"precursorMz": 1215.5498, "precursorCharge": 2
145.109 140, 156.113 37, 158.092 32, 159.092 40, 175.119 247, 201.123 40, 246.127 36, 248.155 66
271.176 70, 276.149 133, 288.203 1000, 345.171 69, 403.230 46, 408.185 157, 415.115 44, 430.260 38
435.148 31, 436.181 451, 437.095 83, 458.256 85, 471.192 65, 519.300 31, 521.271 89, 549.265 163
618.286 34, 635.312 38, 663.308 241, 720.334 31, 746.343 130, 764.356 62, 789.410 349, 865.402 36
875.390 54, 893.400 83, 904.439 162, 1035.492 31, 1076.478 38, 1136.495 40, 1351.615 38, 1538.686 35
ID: [iTRAQ4plex]-MC[Carbamidomethyl]INTEWGAFGDDGSLEDIR
Chance of being right: 99%
Molecular formula: C100[13C]3H156N27[15N]O36S2
Theoretical neutral mass: 2429.0749 Da
Precursor error: +4.2 ppm
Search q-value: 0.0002
Source protein: Hexokinase-1 (Hk1, P17710)
Residues: 311-330
Order taken from the database: A9-F10, G11-D12, G14-E17
Labelled peaks:
* 288.20 = y2
* 436.18 = b2
* 789.41 = y7
* 175.12 = y1
* 663.31 = b4
* 549.27 = b3
* 904.44 = y8
* 408.19 = a2
* 145.11 = tag ion
* 276.15 = b1
* 746.34 = b5-H2O
* 521.27 = a3
* 893.40 = b6
* 271.18 = y2-NH3
* 248.16 = a1
* 764.36 = b5
* 875.39 = b6-H2O
* 403.23 = y3
* 1136.50 = b8
* 159.09 = immonium W
* 201.12 = SL internal
* 635.31 = a4
* 1076.48 = y10
* 1351.62 = y13
* 865.40 = a6
* 158.09 = y1-NH3
* 435.15 = FGDD internal

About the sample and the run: The sample comes from Mus musculus. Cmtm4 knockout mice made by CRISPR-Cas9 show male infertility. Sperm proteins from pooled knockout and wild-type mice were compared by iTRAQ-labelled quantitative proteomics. Digestion enzyme: trypsin. Data were collected on Q Exactive.